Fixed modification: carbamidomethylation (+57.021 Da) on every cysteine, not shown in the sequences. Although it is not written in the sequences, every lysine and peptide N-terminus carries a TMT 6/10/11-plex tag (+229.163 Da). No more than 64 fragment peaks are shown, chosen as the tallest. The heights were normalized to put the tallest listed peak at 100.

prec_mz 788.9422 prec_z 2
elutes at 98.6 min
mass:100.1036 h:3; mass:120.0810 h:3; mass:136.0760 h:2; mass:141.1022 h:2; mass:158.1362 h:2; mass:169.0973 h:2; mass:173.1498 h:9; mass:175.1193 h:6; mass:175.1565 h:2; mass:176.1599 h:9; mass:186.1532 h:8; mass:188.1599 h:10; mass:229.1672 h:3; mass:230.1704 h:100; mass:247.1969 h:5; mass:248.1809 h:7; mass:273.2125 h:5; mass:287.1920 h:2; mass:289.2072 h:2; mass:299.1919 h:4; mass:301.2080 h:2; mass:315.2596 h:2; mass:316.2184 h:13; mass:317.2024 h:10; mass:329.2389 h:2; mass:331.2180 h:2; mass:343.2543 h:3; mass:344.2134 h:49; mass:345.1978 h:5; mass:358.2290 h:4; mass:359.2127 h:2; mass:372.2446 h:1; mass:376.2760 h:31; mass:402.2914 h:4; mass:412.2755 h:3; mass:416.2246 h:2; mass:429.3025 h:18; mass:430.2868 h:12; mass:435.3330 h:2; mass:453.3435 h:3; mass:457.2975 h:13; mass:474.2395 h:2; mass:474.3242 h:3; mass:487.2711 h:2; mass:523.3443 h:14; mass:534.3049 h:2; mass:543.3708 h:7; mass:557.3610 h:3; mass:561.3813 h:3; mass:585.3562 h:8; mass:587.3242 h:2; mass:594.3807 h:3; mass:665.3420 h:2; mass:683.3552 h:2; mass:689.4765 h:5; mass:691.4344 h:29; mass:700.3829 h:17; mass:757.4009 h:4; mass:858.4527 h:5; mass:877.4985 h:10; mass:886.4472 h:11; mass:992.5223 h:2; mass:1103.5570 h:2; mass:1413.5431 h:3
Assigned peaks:
ion	m/z
immonium F	120.0810
int(PA-CO)	141.1022
int(PA)	169.0973
tag ion	230.1704
a1	316.2184
b1	344.2134
y1	376.2760
a2	429.3025
b2	457.2975
y2	523.3443
a3	557.3610
b3	585.3562
y3	594.3807
b4-NH3	683.3552
y4	691.4344
b4	700.3829
b5	757.4009
a6	858.4527
y6	877.4985
b6	886.4472
y7	992.5223
y8-NH3	1103.5570
Proposed peptides:
  NIQDGEPAFK [high]
Mods: only the fixed ones; Formula: C65[13C]8H115N15[15N]2O21; Backbone bonds with an ion: 9 of 9; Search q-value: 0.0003

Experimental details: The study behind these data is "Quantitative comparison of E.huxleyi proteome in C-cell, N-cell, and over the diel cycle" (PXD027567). Material from Emiliania huxleyi was analysed. Enzyme used for proteolysis: trypsin. Recorded with HCD fragmentation (instrument: Q Exactive HF).